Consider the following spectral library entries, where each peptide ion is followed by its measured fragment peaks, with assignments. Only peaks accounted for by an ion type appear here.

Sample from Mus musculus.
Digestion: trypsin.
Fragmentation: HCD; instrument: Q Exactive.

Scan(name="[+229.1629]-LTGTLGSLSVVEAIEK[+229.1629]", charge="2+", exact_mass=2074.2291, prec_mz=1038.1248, ions=[(187.11,48,"int. SV"),(230.17,999,"cleaved tag"),(315.26,150,"a1+"),(343.25,269,"b1+"),(376.28,577,"y1+"),(444.30,50,"b2+"),(487.31,26,"y2-H2O+"),(501.32,124,"b3+"),(505.32,181,"y2+"),(574.38,93,"a4+"),(602.37,220,"b4+"),(618.40,107,"y3+"),(689.44,148,"y4+"),(715.45,118,"b5+"),(772.48,52,"b6+"),(818.48,116,"y5+"),(859.51,148,"b7+"),(917.55,46,"y6+"),(972.59,39,"b8+"),(1016.62,27,"y7+"),(1029.12,36,"p-H2O++"),(1041.61,28,"b9-H2O+"),(1059.63,30,"b9+"),(1103.65,35,"y8+"),(1257.76,33,"b11+"),(1360.79,35,"y11+"),(1386.81,34,"b12+"),(1457.84,34,"b13+")])
Match probability: 99%

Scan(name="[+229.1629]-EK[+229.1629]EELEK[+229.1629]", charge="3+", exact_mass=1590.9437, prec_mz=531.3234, ions=[(102.06,25,"imm E"),(230.17,999,"cleaved tag"),(331.22,90,"a1+"),(358.74,50,"b2++"),(359.21,165,"b1+"),(376.28,375,"y1+"),(423.26,166,"b3++"),(487.31,63,"y2-H2O+"),(487.78,284,"b4++"),(505.32,187,"y2+"),(525.32,40,"p-H2O+++"),(544.32,82,"b5++"),(608.85,123,"b6++"),(616.35,26,"int. K[+229.1629]EE"),(617.38,101,"y6++"),(618.40,179,"y3+"),(716.47,23,"b2+"),(729.44,38,"y4-H2O+"),(747.45,107,"y4+"),(858.48,36,"y5-H2O+"),(876.49,77,"y5+"),(974.56,42,"b4+")])
Match probability: 90%
Lower-ranked matches: [+229.1629]-EK[+229.1629]EEIEK[+229.1629] (10%)

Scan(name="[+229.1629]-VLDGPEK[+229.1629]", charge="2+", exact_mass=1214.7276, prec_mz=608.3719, ions=[(102.06,33,"imm E"),(227.10,17,"int. PE"),(230.17,999,"cleaved tag"),(301.24,230,"a1+"),(329.24,323,"b1+"),(376.28,282,"y1+"),(414.33,22,"a2+"),(442.32,124,"b2+"),(487.31,26,"y2-H2O+"),(505.32,36,"y2+"),(557.35,546,"b3+"),(602.37,55,"y3+"),(614.37,48,"b4+"),(659.39,654,"y4+"),(774.42,65,"y5+"),(840.47,25,"b6+"),(887.50,79,"y6+")])
Match probability: 98%

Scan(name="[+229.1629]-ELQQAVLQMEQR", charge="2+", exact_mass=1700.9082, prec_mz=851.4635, ions=[(101.07,64,"imm Q"),(102.06,31,"imm E"),(112.09,48,"imm R-NH3"),(157.11,31,"y1-H2O+"),(158.09,94,"y1-NH3+"),(175.12,259,"y1+"),(230.17,999,"cleaved tag"),(242.15,76,"int. LQ"),(286.15,92,"y2-NH3+"),(303.18,331,"y2+"),(331.22,417,"a1+"),(359.21,897,"b1+"),(389.15,39,"int. QME"),(444.30,137,"a2+"),(472.30,360,"b2+"),(563.26,43,"y4+"),(572.36,52,"a3+"),(600.36,243,"b3+"),(674.30,31,"y5-NH3+"),(691.32,47,"y5+"),(700.42,53,"a4+"),(728.42,200,"b4+"),(771.45,40,"a5+"),(799.45,297,"b5+"),(804.40,88,"y6+"),(842.96,58,"p-NH3++"),(870.53,30,"a6+"),(898.52,220,"b6+"),(903.47,90,"y7+"),(974.51,97,"y8+"),(1011.60,104,"b7+"),(1085.54,35,"y9-NH3+"),(1102.57,74,"y9+"),(1139.67,54,"b8+"),(1213.61,32,"y10-NH3+"),(1230.63,123,"y10+"),(1343.72,87,"y11+")])
Match probability: 99%